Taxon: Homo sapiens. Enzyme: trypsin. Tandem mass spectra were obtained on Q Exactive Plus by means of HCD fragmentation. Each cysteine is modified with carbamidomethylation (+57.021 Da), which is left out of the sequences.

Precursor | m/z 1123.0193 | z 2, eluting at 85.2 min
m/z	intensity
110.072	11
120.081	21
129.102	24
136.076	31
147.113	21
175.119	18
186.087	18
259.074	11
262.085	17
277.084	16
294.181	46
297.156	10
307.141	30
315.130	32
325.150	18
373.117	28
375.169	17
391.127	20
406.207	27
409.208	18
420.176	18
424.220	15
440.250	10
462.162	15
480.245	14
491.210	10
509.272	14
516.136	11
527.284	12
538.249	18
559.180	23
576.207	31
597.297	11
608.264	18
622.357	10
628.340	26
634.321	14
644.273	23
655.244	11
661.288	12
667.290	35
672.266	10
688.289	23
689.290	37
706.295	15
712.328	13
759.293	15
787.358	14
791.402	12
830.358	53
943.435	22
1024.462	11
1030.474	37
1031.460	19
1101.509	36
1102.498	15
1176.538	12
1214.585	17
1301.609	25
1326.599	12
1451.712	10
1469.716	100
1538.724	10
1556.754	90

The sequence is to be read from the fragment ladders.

The precursor m/z of 1123.0193 at charge 2+ translates to a neutral mass of 2244.024 Da.

The y-ion series, read from the C-terminus, with a start of 19.018 (water plus a proton):
y1 147.113: +128.095 = K
y2 294.181: +147.068 = F
y3 409.208: +115.027 = D
y4 538.249: +129.041 = E
y5 667.290: +129.041 = E
y6 830.358: +163.068 = Y
y7 943.435: +113.077 = L/I
y8 1030.474: +87.039 = S
y9 1101.509: +71.035 = A
y10 1214.585: +113.076 = L/I
y11 1301.609: +87.024 = S
y13 1469.716: +168.107 = perhaps A + P (order unknown)
y14 1556.754: +87.038 = S
How far from the last y ion to MH+? 688.28 = an unread stretch

Here is the b series, read from the N-terminus and starting from a proton (1.007):
b2 186.087: +185.080 = perhaps A + N, or G + Q (order unknown)
b3 315.130: +129.043 = E
b4 462.162: +147.032 = M(+15.99)
b5 576.207: +114.045 = N
b6 689.290: +113.083 = L/I
b ion 1031.460: +342.170 = perhaps R + W (order unknown)

Result: [185.080]EM(ox)NLS[168.107]SLASLYEEDFK, incomplete where a mass is shown. L stands for leucine or isoleucine, which have the same mass.

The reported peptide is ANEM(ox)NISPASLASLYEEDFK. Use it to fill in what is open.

AN accounts for the 185.080 gap (calc. 185.080).
PA accounts for the 168.107 gap (calc. 168.090).
Peptide mass: 2244.026 Da (calculated).

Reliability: confident, 99%
Identified fragments: 1469.72 -> y13, 1556.75 -> y14, 830.36 -> y6, 294.18 -> y2, 1030.47 -> y8, 689.29 -> b6, 1101.51 -> y9, 667.29 -> y5, 315.13 -> b3, 576.21 -> b5, 136.08 -> imm(Y), 373.12 -> int NEM(ox)-H2O, 1301.61 -> y11, 129.10 -> y1-H2O, 559.18 -> b5-NH3, 943.44 -> y7, 120.08 -> imm(F), 147.11 -> y1, 391.13 -> int NEM(ox), 1031.46 -> b10, 409.21 -> y3, 538.25 -> y4, 186.09 -> b2, 375.17 -> int M(ox)NI, 262.09 -> int M(ox)N, 1214.59 -> y10, 277.08 -> int EM(ox), 759.29 -> b7-NH3, 462.16 -> b4, 712.33 -> b7-CH4SO, 527.28 -> int PASLAS, 259.07 -> int EM(ox)-H2O, 672.27 -> b6-NH3, 1538.72 -> y14-H2O, 1451.71 -> y13-H2O, 440.25 -> int PASLA